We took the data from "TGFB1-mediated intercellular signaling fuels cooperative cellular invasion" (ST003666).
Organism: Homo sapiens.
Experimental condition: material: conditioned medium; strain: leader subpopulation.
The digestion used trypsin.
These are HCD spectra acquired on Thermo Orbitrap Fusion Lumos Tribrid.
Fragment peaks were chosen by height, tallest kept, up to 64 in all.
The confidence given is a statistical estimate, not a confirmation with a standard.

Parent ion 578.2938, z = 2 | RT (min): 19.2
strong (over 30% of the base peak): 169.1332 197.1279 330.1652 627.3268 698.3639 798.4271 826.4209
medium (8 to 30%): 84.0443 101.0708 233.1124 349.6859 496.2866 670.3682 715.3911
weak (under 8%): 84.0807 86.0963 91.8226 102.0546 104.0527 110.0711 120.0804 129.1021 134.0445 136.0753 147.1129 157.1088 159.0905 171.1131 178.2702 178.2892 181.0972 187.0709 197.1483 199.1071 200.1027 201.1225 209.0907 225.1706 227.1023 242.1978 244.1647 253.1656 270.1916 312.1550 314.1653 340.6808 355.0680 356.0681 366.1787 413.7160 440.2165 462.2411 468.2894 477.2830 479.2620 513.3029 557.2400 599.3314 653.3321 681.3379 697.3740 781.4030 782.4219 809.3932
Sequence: RLPEMAQPVD 99%
Modifications: none
Elemental formula: C49H82N14O16S
Precursor mass error: -2.0 ppm
Explained intensity: 85%
From protein: Angiopoietin-related protein 4 (ANGPTL4, Q9BY76)
Residues: 164-173
Observed mass: 1154.573 Da
Termini: one end was not made by the enzyme
Order not fixed by the main ion series: R1-L2, P3-E4
Interpreted peaks:
immonium E-H2O	84.04
immonium L/I	86.10
immonium Q	101.07
immonium E	102.05
immonium M	104.05
y1	134.04
PV-CO internal	169.13
PV internal	197.13
PE-CO internal	199.11
AQ internal	200.10
PE-H2O internal	209.09
PE internal	227.10
y2	233.11
a2	242.20
b2-NH3	253.17
b2	270.19
y3-H2O	312.16
b5²⁺	314.17
y3	330.17
b6-H2O²⁺	340.68
b6²⁺	349.69
b7²⁺	413.72
y4-H2O	440.22
b8²⁺	462.24
a4	468.29
b4-NH3	479.26
b4	496.29
PEMAQ internal	557.24
a5	599.33
b5	627.33
a6	670.37
b6-NH3	681.34
b6	698.36
a7	798.43
b7-NH3	809.39
b7	826.42